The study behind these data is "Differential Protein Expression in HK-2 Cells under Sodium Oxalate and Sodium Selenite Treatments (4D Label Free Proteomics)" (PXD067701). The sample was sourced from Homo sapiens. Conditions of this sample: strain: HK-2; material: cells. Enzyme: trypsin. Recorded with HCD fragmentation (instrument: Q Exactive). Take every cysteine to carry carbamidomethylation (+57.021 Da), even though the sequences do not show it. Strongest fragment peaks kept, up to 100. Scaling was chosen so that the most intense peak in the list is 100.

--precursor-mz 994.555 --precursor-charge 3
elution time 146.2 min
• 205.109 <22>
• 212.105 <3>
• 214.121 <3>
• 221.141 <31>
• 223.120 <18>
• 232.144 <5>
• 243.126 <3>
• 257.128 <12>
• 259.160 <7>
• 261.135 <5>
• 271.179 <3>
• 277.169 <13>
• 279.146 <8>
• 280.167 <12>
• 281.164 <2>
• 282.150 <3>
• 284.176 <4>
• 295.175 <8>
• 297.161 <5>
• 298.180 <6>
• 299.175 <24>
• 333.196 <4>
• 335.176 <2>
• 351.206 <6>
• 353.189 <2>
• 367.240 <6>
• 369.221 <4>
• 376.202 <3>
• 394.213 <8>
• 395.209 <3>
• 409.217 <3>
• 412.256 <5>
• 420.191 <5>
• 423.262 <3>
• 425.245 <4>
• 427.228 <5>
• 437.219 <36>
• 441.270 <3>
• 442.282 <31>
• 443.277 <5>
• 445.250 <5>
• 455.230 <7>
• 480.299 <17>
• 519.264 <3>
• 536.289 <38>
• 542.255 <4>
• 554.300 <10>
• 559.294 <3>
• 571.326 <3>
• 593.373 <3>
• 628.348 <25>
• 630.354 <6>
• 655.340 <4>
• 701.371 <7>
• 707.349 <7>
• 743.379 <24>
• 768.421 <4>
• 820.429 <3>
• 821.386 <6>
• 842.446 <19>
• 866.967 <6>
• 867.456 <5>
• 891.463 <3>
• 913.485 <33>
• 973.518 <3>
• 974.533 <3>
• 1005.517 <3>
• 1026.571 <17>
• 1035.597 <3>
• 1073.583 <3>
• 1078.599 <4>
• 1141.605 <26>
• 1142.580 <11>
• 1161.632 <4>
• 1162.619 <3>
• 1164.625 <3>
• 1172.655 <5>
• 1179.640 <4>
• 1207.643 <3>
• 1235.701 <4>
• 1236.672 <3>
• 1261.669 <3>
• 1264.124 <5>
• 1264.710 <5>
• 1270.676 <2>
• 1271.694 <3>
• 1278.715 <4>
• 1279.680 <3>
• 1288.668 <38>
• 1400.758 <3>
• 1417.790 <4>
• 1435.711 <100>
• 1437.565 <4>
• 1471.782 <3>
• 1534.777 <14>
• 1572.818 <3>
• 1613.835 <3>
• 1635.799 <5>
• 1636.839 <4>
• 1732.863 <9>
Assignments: a(3) at 271.18, b(3)-H2O at 281.16, b(3)-NH3 at 282.15, y(2) at 284.18, b(3) at 299.18, b(4) at 412.26, y(4) at 480.30, y(5) at 593.37, y(9) at 1078.60, b(11)-H2O at 1161.63, b(11)-NH3 at 1162.62, b(11) at 1179.64, y(10) at 1207.64, y(11)-NH3 at 1261.67, b(13)-H2O at 1471.78, b(14)-H2O at 1572.82
Assignment: QGLLPSLEDLLFYTIAEGQEK(carb)IPVHK
How sure: toss-up, 40%